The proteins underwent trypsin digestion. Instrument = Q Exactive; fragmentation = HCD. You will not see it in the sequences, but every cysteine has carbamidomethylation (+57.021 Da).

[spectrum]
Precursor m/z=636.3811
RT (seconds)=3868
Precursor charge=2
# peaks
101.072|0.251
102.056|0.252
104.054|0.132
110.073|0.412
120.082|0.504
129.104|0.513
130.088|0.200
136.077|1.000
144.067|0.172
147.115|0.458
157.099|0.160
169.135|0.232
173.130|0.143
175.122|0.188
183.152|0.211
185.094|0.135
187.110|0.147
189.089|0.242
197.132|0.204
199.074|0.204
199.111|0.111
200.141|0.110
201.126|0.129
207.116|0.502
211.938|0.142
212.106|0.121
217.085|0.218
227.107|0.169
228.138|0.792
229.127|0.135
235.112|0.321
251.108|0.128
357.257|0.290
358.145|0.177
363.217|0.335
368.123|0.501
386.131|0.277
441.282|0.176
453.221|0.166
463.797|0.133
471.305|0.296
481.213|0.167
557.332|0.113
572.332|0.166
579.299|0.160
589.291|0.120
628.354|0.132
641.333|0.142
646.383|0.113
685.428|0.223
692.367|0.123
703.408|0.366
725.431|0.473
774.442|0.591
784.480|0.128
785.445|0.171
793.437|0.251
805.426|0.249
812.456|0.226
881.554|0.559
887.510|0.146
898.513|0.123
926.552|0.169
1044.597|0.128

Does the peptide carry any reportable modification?
No reportable modification.

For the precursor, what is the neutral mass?
1270.748 Da, the result of (m/z minus 1.00728) times 2.

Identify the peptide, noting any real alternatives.
INYPVLTPNLK
Assignment confidence: 99%

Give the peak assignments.
129.104 = y1-H2O; 130.088 = y1-NH3; 136.077 = immonium Y; 147.115 = y1; 200.141 = a2; 228.138 = b2; 441.282 = y8 2+; 471.305 = y4; 572.332 = y5; 685.428 = y6; 784.480 = y7; 881.554 = y8; 898.513 = b8; 1044.597 = y9

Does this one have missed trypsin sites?
Count: 0.